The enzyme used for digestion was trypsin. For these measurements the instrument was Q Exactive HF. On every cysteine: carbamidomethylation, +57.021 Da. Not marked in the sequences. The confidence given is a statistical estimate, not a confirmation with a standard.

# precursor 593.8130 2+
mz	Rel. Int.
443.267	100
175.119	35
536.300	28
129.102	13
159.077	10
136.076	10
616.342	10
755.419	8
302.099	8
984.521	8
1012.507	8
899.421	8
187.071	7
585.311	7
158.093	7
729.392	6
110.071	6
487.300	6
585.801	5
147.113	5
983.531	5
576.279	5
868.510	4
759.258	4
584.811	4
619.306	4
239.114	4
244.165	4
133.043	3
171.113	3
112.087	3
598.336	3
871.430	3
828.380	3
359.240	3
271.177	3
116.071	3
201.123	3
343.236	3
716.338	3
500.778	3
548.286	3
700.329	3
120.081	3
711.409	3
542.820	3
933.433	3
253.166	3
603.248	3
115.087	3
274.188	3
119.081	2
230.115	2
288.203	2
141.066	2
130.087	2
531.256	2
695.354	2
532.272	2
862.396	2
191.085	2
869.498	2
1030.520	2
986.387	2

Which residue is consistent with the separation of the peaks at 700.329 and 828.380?
The peaks are 128.051 apart, matching glutamine (Q) with residue mass 128.059.

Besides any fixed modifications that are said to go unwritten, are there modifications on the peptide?
No, nothing to report.

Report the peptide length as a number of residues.
10 residues.

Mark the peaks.
immonium R-NH3 = 112.087, y1-NH3 = 158.093, y1 = 175.119, y2-NH3 = 271.177, y2 = 288.203, y3 = 359.240, y4 = 487.300, precursor-H2O^2+ = 584.811, y5-H2O = 598.336, y5 = 616.342, b6 = 700.329, y6-H2O = 711.409, b7 = 828.380, a8 = 871.430, b8 = 899.421, b9 = 1012.507

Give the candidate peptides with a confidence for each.
ERDGLEQALR (prob. 0.99)

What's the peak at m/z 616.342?
The signal at m/z 616.342 is annotated y5: the last 5 residues (EQALR), charge 1+.

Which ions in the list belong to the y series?
y1, y2, y3, y4 and y5.

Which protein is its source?
EF-hand calcium-binding domain-containing protein 4A (CRACR2B, Q8N4Y2), residues 192 to 201.

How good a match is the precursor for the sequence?
Theory gives m/z 593.8124; the error is then +1.1 ppm.